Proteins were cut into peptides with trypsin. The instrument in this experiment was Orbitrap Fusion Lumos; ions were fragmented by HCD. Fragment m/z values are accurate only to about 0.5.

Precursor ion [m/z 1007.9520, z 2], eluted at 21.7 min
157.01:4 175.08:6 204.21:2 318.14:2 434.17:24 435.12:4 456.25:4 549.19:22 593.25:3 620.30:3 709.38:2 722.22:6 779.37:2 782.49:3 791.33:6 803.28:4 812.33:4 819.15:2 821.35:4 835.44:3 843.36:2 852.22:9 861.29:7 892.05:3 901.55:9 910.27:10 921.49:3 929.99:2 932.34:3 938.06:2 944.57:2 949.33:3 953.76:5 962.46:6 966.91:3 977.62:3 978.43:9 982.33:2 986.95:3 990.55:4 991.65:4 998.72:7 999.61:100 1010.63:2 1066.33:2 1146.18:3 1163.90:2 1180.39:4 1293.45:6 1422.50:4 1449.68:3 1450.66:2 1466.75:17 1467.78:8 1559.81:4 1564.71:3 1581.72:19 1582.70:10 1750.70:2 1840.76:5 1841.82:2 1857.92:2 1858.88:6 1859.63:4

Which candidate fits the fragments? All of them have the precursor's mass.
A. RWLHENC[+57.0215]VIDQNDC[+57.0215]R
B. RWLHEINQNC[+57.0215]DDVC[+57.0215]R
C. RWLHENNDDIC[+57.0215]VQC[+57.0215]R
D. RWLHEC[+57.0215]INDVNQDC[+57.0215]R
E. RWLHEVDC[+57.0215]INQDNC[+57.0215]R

Final answer: B, RWLHEINQNC[+57.0215]DDVC[+57.0215]R.

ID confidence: 0.99
Fragment assignments: 157.01 -> y1-H2O, 175.08 -> y1, 318.14 -> y2-NH3, 434.17 -> y3, 435.12 -> y3 M+1, 456.25 -> b3, 549.19 -> y4, 593.25 -> b4, 722.22 -> b5, 791.33 -> b12++, 835.44 -> b6, 929.99 -> y14++, 932.34 -> b7-NH3, 949.33 -> b7, 1066.33 -> y8, 1180.39 -> y9, 1293.45 -> y10, 1422.50 -> y11, 1449.68 -> b11-NH3, 1450.66 -> b11-NH3 M+1, 1466.75 -> b11, 1467.78 -> b11 M+1, 1564.71 -> b12-NH3, 1581.72 -> b12, 1582.70 -> b12 M+1, 1858.88 -> y14